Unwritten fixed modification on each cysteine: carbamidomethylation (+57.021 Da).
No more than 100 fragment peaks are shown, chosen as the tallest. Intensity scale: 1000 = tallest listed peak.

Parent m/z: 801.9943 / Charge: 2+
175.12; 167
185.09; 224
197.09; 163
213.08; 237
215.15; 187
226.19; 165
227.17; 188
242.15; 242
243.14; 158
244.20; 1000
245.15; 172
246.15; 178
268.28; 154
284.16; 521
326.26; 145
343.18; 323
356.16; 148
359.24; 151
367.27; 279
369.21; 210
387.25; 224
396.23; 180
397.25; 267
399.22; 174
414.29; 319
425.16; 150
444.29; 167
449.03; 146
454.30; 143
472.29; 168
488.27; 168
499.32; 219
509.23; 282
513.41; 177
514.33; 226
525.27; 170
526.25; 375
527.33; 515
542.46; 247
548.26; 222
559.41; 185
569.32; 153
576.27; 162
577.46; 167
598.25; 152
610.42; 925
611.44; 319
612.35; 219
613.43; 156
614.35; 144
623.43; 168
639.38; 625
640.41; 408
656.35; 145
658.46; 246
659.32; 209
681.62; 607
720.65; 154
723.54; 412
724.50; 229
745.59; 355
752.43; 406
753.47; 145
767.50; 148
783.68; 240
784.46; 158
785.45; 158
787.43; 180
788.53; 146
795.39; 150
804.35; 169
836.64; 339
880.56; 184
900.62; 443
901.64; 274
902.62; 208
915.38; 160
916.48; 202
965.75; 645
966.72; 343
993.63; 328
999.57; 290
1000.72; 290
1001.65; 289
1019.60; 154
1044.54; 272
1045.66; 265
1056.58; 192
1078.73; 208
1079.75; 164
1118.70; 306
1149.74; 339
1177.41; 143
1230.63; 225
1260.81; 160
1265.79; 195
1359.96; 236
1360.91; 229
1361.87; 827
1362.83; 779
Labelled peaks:
244.20 y(2) +PK
343.18 y(3) +V
513.41 y(5) +GL
610.42 y(6) +P
723.54 y(7) +L
836.64 y(8) +I
965.75 y(9) +E
1078.73 y(10) +I
1149.74 y(11) +A
1361.87 y(13) +PD
681.62 y(13)++
745.59 y(14)++ +K
242.15 b(2) +IK
454.30 b(4) +PD
525.27 b(5) +A
767.50 b(7) +IE
880.56 b(8) +I
993.63 b(9) +L
1260.81 b(12) +PGL
1359.96 b(13) +V
226.19 y(2)-H2O
227.17 y(2)-NH3
326.26 y(3)-NH3
611.44 y(6) 13C
724.50 y(7) 13C
966.72 y(9) 13C
1079.75 y(10) 13C
1360.91 b(13) 13C
1362.83 y(13) 13C
Peptide call: IKPDAIEILPGLVPK
Conf.: 99%
Close rivals: none
Molecular formula: C76H131N17O20; Share of listed intensity explained: 39%; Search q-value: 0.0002; Observed mass: 1601.974 Da; Residues whose order the peaks leave open: P3-D4, G11-L12, P14-K15

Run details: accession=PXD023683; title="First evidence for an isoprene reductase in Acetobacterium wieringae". Recorded for this sample: organism: enrichment culture (Acetobacterium wieringae and Comamonas sp.); material: cells; medium: H2/bicarbonate minimal medium; treatment: isoprene; time: 10 days. The protease used was trypsin. Which instrument and fragmentation? Orbitrap Fusion Lumos and HCD. The fragment scans are low resolution (about ±0.5 m/z).